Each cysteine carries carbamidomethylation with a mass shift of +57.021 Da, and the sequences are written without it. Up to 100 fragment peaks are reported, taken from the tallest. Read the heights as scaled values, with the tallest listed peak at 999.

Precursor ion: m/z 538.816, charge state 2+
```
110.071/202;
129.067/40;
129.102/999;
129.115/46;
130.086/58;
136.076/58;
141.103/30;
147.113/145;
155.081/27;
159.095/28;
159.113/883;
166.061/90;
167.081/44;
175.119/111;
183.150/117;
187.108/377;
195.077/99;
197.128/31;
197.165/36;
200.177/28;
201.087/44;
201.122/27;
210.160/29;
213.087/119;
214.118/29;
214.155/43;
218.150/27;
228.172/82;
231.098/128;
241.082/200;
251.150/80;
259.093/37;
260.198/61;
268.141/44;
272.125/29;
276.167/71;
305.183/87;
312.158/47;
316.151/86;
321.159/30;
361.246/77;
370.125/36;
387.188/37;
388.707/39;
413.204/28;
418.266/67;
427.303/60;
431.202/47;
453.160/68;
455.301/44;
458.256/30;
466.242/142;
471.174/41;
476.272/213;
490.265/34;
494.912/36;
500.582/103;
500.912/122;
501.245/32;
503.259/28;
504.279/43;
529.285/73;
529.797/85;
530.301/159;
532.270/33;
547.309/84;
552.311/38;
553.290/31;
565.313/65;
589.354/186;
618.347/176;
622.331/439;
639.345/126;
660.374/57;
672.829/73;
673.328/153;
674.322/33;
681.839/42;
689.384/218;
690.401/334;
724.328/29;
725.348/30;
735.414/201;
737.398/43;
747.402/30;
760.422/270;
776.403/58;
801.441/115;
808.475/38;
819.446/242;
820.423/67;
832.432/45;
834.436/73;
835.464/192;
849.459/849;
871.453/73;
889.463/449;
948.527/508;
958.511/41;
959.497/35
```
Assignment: KVNLGVGAYR
Conf.: 0.99
Modified residues: none
Molecular formula: C48H81N15O13
Calculated mass: 1075.6138 Da
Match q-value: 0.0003
Precursor neutral mass: 1075.617 Da
Labelled peaks:
mz,ion
175.12,y1
466.24,y4
565.31,y5
622.33,y6
735.41,y7
849.46,y8
948.53,y9
228.17,b2
455.30,b4
321.16,y2-NH3
832.43,y8-NH3
210.16,b2-H2O
200.18,a2
427.30,a4
530.30,prec-NH3(2+)
214.12,int(GVG)
129.12,imm. R
136.08,imm. Y
Looks chimeric with: SVEAAAELSAK/2 at m/z 538.29, with y1 147.11, b2 187.11, y2 218.15, y3 305.18, b3 316.15, b4 387.19, y4 418.27, y5 547.31, y6 618.35, y7 689.38, y8 760.42, y9 889.46

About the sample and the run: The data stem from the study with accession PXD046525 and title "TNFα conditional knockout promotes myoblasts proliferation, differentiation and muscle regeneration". Sample species: Mus musculus. Experimental condition: material: primary myoblasts; genotype: floxed control (Tnf flox); time: 2 days differentiation; extract: cytoplasmic protein fraction. Proteins were proteolysed with trypsin. Spectra were acquired by HCD fragmentation; the instrument was Orbitrap Exploris 480.